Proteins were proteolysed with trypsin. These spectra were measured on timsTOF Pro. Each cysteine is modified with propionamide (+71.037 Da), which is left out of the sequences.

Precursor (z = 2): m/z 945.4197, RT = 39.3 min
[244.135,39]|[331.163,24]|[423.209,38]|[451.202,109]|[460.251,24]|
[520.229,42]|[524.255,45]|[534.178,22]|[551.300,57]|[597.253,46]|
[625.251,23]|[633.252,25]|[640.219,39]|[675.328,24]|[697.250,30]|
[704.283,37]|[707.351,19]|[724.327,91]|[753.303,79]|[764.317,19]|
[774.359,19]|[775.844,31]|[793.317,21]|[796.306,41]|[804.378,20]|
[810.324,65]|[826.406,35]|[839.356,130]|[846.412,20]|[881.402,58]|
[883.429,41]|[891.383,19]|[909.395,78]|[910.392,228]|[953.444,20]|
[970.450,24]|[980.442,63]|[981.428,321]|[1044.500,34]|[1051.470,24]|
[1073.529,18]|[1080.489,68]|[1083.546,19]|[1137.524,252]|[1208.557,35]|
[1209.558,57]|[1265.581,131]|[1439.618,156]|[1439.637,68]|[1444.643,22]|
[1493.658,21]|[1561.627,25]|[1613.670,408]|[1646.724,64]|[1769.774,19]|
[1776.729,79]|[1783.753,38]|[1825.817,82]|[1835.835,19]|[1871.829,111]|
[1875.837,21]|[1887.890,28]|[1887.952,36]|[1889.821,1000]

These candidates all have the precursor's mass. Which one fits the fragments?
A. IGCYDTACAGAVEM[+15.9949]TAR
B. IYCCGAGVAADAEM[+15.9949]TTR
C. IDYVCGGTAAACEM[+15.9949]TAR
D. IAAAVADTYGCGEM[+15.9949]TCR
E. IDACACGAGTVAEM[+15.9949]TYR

Option B: IYCCGAGVAADAEM[+15.9949]TTR. Matched b and y ions stand at 1 for A, 19 for B, 1 for C, 3 for D and 1 for E.

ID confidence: 0.99
Peaks accounted for: 423.21 is a(3), 451.20 is b(3), 460.25 is y(4)-CH4SO, 524.26 is y(4), 597.25 is a(4), 625.25 is b(4), 724.33 is y(6), 753.30 is b(6), 810.32 is b(7), 839.36 is y(7), 881.40 is a(8), 891.38 is b(8)-H2O, 909.40 is b(8), 910.39 is y(8), 980.44 is b(9), 981.43 is y(9), 1051.47 is b(10), 1080.49 is y(10), 1137.52 is y(11), 1208.56 is y(12), 1265.58 is y(13), 1439.62 is y(14), 1613.67 is y(15), 1776.73 is y(16), 1889.82 is precursor